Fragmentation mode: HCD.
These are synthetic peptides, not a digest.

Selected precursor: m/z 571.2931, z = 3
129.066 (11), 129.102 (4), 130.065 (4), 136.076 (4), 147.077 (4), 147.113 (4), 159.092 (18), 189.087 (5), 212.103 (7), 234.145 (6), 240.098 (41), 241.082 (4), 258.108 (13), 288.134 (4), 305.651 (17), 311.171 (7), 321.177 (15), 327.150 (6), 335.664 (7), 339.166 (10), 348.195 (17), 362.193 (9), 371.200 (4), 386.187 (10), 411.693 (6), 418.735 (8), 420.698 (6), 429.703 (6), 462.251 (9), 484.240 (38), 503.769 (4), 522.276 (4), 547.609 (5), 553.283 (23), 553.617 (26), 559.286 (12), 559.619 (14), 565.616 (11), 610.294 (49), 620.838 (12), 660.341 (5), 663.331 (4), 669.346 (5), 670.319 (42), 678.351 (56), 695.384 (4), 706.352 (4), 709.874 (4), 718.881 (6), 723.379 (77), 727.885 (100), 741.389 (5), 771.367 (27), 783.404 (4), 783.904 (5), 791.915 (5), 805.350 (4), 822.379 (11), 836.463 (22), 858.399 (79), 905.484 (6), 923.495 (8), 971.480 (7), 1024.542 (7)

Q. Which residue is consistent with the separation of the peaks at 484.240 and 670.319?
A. It works out to 186.079, which fits tryptophan (W) (residue mass 186.079).

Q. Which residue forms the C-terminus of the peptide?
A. K, lysine.

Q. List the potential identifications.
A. EQVDRLLSTWYSSK
P(correct): 0.99

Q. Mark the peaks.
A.
129.102  y1-H2O
136.076  imm Y
147.113  y1
159.092  imm W
189.087  internal ST
234.145  y2
240.098  b2-H2O
241.082  b2-NH3
258.108  b2
288.134  internal TW
305.651  b5-H2O++
321.177  y3
327.150  y5-NH3++
335.664  y5++
339.166  b3-H2O
362.193  b6-H2O++
371.200  b6++
386.187  y6++
418.735  b7-H2O++
420.698  y7-H2O++
429.703  y7++
462.251  b8-H2O++
484.240  y4
565.616  precursor-NH3+++
610.294  b5-H2O
620.838  y10++
669.346  y11-H2O++
670.319  y5
678.351  y11++
718.881  y12-H2O++
723.379  b6-H2O
727.885  y12++
741.389  b6
771.367  y6
783.404  y13-NH3++
783.904  y13-NH3++ M+1
791.915  y13++
836.463  b7-H2O
858.399  y7
923.495  b8-H2O
971.480  y8
1024.542  b9-H2O

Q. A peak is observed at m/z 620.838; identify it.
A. m/z 620.838: y10++, the last 10 residues (RLLSTWYSSK), charge 2+.

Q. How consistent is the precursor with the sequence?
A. Referenced to the computed m/z of 571.2932, the error is -0.1 ppm.

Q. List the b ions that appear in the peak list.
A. b2 and b6.